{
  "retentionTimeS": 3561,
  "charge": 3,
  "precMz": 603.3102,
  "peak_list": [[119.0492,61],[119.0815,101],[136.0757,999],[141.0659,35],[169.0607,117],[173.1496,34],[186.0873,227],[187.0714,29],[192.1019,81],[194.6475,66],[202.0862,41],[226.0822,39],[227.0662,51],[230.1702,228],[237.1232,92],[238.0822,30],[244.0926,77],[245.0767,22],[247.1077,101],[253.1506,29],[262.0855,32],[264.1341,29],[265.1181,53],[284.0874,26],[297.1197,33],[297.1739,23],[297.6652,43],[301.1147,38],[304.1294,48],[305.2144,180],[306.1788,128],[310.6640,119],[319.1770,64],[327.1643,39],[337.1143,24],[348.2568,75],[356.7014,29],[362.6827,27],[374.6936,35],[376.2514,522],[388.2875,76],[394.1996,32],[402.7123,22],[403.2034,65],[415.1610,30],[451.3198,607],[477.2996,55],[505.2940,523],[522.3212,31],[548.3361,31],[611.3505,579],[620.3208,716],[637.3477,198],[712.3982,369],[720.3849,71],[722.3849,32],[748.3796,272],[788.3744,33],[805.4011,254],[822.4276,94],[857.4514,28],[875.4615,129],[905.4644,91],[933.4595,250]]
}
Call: [TMTpro]-AEDQGQYTC[Carbamidomethyl]K[TMTpro]
Match probability: 0.99
Modified residues: a TMTpro tag on the N-terminus, carbamidomethylation on C9 and a TMTpro tag on K10 | Molecular formula: C64[13C]14H124N16[15N]4O26S | Theoretical neutral mass: 1806.9067 Da | Precursor error: +1.1 ppm | Intensity explained: 77% | Species: Homo sapiens | Precursor neutral mass: 1806.909 Da | Residues the ladder does not order: none
Fragment annotation: 136.0757 is immonium Y | 620.3208 is b3 | 451.3198 is y1 | 611.3505 is y2 | 505.2940 is b2 | 376.2514 is b1 | 712.3982 is y3 | 748.3796 is b4 | 805.4011 is b5 | 933.4595 is b6 | 186.0873 is int QG | 305.2144 is tag ion | 875.4615 is y4 | 306.1788 is y2++ | 247.1077 is int YT-H2O | 237.1232 is int YT-CO | 905.4644 is a6 | 244.0926 is int DQ | 348.2568 is a1 | 720.3849 is a4 | 477.2996 is a2 | 265.1181 is int YT | 227.0662 is int ED-H2O | 297.6652 is y2-NH3++ | 301.1147 is int DQG | 788.3744 is b5-NH3 | 262.0855 is int TC[Carbamidomethyl] | 356.7014 is y3++ | 857.4514 is y4-H2O | 245.0767 is int ED

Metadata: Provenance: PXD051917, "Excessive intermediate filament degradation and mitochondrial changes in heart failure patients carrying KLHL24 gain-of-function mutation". Sample source (organism): Homo sapiens. Protein cleavage by trypsin. Tandem mass spectra were obtained on Orbitrap Exploris 480 by means of HCD fragmentation.